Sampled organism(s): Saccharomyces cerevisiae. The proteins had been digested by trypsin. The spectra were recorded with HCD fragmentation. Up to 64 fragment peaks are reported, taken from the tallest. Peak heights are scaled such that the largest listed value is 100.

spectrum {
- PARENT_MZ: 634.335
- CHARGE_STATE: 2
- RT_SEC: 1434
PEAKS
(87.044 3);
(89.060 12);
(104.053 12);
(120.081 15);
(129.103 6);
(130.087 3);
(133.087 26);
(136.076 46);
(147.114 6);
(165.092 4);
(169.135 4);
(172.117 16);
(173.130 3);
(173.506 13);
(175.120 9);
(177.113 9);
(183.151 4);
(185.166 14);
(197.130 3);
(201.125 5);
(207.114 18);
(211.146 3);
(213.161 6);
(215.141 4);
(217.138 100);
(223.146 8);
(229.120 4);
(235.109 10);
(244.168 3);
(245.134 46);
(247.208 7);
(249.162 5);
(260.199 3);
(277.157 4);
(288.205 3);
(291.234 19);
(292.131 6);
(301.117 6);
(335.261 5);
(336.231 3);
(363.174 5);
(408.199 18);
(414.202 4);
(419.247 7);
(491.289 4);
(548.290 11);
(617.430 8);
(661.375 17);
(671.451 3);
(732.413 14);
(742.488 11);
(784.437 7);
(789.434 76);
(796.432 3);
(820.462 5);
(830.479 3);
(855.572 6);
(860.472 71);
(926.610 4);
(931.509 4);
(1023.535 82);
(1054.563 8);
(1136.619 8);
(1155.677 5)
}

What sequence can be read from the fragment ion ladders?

The precursor at m/z 634.335, charge 2+, has a neutral mass of 1266.655 Da.

y-ion ladder, read starting at the C-terminus, from H2O plus a proton (19.018):
y1 175.120: +156.102 = R
y2 288.205: +113.085 = L/I
y3 419.247: +131.042 = M
y4 548.290: +129.043 = E
y5 661.375: +113.085 = L/I
y6 732.413: +71.038 = A
y7 789.434: +57.021 = G
y8 860.472: +71.038 = A
y9 1023.535: +163.063 = Y
y10 1136.619: +113.084 = L/I
Last y ion to whole peptide (MH+): 131.04 = M

The b series goes from the N-terminus, and its starting value is a proton (1.007):
b2 245.134: +244.127 = a gap that may be F + P, or L/I + M (this step gives no order)
b3 408.199: +163.065 = Y

The sequence assigned to this spectrum is MLYAGALEMIR, and its computed mass is 1266.646 Da. The ladders do not distinguish L from I.

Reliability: very high, 99%
Explained peaks: 104.053 -> imm. M, 136.076 -> imm. Y, 175.120 -> y1, 207.114 -> internal-YA-CO, 217.138 -> a2, 235.109 -> internal-YA, 245.134 -> b2, 249.162 -> internal-LY-CO, 277.157 -> internal-LY, 288.205 -> y2, 292.131 -> internal-YAG, 408.199 -> b3, 419.247 -> y3, 548.290 -> y4, 661.375 -> y5, 732.413 -> y6, 789.434 -> y7, 860.472 -> y8, 1023.535 -> y9, 1136.619 -> y10